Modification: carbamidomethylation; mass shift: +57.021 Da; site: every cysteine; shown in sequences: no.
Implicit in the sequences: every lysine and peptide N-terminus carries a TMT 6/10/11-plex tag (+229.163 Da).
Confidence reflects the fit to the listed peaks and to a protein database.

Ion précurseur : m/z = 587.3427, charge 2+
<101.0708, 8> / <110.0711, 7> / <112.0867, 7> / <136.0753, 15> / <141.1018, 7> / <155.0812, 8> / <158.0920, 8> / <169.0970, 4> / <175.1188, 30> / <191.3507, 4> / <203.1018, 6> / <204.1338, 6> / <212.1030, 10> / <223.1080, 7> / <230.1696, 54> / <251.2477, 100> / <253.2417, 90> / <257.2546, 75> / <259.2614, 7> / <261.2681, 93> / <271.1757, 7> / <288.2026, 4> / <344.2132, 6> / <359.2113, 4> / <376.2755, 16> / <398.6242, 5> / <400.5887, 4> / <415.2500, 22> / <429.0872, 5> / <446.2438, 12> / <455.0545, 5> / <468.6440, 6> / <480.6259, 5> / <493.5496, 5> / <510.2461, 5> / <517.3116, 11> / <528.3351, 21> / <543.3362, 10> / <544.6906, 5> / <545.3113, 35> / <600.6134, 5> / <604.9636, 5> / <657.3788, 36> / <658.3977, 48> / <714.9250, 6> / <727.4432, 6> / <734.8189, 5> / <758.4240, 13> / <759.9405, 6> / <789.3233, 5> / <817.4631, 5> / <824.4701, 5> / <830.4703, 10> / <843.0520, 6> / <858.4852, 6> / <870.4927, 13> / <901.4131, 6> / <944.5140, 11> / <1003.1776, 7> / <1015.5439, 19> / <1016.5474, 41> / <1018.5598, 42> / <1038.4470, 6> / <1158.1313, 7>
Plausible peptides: {"NALETQLR": 0.99}
Modified residues: only the fixed ones
Theoretical neutral mass: 1172.6716 Da
Precursor mass error: -0.7 ppm
Bond coverage: 7 of 7
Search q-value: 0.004
Organism: Mytilus galloprovincialis
Neutral mass: 1172.671 Da
Identified fragments: y1 +R 175.12, y2 +L 288.20, y4 +TQ 517.31, y7 +ALE 830.47, b1 +N 344.21, b2 +A 415.25, b3 +L 528.34, b4 +E 657.38, b5 +T 758.42, y1-NH3 158.09, y2-NH3 271.18, immonium Q 101.07, immonium R-NH3 112.09, intact tag 230.17

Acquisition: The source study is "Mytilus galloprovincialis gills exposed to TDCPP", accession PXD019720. The sample derives from Mytilus galloprovincialis. Mediterranean mussels were exposed for 7 and 28 days to seawater (control), an acetone solvent control, or 10 µg/L of the flame retardant TDCPP, and their gill proteomes were compared. Gill protein pools from the six treatments were labelled with TMT 6-plex, with one pool per treatment in each of three multiplexed experiments. Each experiment was split into eight high-pH reversed-phase fractions. The sample: run type: fraction series; material: gills; mixed conditions: control, solvent control (acetone) and TDCPP 10 µg/L at 7 and 28 days; extract: high pH reversed-phase peptide fraction; fraction: fraction 3. The proteins were cleaved with trypsin. Measured on LTQ Orbitrap Elite.